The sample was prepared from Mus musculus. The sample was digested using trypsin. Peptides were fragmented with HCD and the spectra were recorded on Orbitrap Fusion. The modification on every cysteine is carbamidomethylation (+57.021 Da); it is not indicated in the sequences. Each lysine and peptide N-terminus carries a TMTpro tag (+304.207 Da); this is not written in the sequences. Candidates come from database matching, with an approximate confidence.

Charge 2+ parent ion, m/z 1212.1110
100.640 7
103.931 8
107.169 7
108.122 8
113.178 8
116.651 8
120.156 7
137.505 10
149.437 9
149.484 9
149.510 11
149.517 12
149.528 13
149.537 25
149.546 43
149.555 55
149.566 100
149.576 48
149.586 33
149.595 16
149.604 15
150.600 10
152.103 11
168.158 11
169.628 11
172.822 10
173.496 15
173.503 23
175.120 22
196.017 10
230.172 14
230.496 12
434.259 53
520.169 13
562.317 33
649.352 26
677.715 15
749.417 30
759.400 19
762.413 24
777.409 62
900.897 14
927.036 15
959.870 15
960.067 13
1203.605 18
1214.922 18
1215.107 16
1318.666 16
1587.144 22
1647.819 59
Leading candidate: EQSQPCAENTVLSSGLTAAR (0.90)
Modified residues: only the fixed ones | Formula: C93[13C]7H168N28[15N]2O37S | Explained intensity: 27% | Bonds covered: 6 of 19 | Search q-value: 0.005 | Neutral mass: 2422.207 Da | Residues whose order the peaks leave open: P5-L12, S13-A19
Annotated peaks:
  175.120 y1
  434.259 b1
  562.317 b2
  649.352 b3
  749.417 a4
  759.400 b4-H2O
  762.413 y8
  777.409 b4
  1203.605 prec-NH3^2